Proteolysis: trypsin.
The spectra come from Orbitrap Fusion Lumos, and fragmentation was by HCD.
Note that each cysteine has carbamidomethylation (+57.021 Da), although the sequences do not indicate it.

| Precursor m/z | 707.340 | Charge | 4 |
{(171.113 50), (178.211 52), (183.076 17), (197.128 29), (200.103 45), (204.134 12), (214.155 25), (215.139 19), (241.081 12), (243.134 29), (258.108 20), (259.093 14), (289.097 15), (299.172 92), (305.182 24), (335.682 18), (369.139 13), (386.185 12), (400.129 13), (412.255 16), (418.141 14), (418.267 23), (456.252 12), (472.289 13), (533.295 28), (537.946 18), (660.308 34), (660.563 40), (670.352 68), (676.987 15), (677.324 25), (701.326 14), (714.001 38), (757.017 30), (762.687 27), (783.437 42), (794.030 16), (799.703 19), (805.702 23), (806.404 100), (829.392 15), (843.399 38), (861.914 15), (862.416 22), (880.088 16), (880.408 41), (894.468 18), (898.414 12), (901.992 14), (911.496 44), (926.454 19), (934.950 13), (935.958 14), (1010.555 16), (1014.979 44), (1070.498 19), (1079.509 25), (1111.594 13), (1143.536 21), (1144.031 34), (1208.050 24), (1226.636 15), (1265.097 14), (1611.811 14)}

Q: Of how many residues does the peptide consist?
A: The peptide is 24 residues long.

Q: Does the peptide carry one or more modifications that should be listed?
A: No, there is none to report.

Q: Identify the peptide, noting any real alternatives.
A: VAQLEEQCQEPCKDTVQIHDITGK
Match confidence: 99%
Not ruled out: none in contention

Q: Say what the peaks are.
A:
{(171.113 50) b(2)+, (178.211 52) unknown, (183.076 17) unknown, (197.128 29) internal IT-H2O, (200.103 45) internal AQ, (204.134 12) y(2)+, (214.155 25) unknown, (215.139 19) internal IT, (241.081 12) internal EE-H2O, (243.134 29) internal LE, (258.108 20) internal EQ, (259.093 14) internal EE, (289.097 15) internal QC, (299.172 92) b(3)+, (305.182 24) y(3)+, (335.682 18) y(6)++, (369.139 13) unknown, (386.185 12) internal PCK, (400.129 13) internal EQC-H2O, (412.255 16) b(4)+, (418.141 14) internal EQC, (418.267 23) y(4)+, (456.252 12) y(8)++, (472.289 13) unknown, (533.295 28) y(5)+, (537.946 18) y(14)+++, (660.308 34) unknown, (660.563 40) unknown, (670.352 68) unknown, (676.987 15) y(17)+++, (677.324 25) y(17)+++ 13C, (701.326 14) internal PCKDTV, (714.001 38) unknown, (757.017 30) unknown, (762.687 27) y(19)+++, (783.437 42) y(7)+, (794.030 16) unknown, (799.703 19) unknown, (805.702 23) y(20)+++, (806.404 100) y(14)++, (829.392 15) unknown, (843.399 38) y(21)+++, (861.914 15) unknown, (862.416 22) y(15)-NH3++, (880.088 16) unknown, (880.408 41) unknown, (894.468 18) y(8)-NH3+, (898.414 12) unknown, (901.992 14) unknown, (911.496 44) y(8)+, (926.454 19) y(16)-NH3++, (934.950 13) unknown, (935.958 14) unknown, (1010.555 16) y(9)+, (1014.979 44) y(17)++, (1070.498 19) b(18)-NH3++, (1079.509 25) unknown, (1111.594 13) unknown, (1143.536 21) y(19)++, (1144.031 34) y(19)++ 13C, (1208.050 24) y(20)++, (1226.636 15) y(11)+, (1265.097 14) unknown, (1611.811 14) y(14)+}

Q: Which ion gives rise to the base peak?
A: The signal at m/z 806.404 is annotated y(14)++: the last 14 residues (PCKDTVQIHDITGK), charge 2+.

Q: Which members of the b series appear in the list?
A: b2, b3 and b4.